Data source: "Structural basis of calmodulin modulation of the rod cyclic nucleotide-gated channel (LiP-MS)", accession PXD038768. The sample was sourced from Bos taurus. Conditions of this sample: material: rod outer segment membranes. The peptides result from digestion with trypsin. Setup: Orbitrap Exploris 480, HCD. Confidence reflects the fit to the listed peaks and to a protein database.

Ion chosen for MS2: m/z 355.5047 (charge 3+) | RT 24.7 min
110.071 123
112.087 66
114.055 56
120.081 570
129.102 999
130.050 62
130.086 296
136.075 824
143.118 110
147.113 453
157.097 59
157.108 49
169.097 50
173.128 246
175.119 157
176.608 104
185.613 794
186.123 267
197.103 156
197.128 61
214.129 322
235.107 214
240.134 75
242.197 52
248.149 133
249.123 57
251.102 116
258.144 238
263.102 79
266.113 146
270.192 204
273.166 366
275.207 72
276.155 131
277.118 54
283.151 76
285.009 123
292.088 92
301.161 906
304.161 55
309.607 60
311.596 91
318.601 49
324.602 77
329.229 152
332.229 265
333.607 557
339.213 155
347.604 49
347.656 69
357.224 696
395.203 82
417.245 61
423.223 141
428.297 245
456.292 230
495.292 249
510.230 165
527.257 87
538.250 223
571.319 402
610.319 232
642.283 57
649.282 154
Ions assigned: {"imm. R-NH3": 112.087, "imm. F": 120.081, "y1-H2O": 129.102, "y1-NH3": 130.086, "y1": 147.113, "b2-NH3": 197.103, "b2": 214.129, "y2-H2O": 258.144, "a3": 273.166, "y2": 276.155, "b3-H2O": 283.151, "b3": 301.161, "y3": 423.223, "b5-NH3": 510.230, "b5": 527.257, "y4": 538.250, "b6": 642.283, "y5-H2O": 649.282}
Peptide: GRSPEDFEK
Confidence: firm
Elemental formula: C45H69N13O17
Calculated mass: 1063.4934 Da
Bonds covered: 6 of 8
Protein: Glucose-6-phosphate isomerase (GPI, Q3ZBD7)
Precursor neutral mass: 1063.492 Da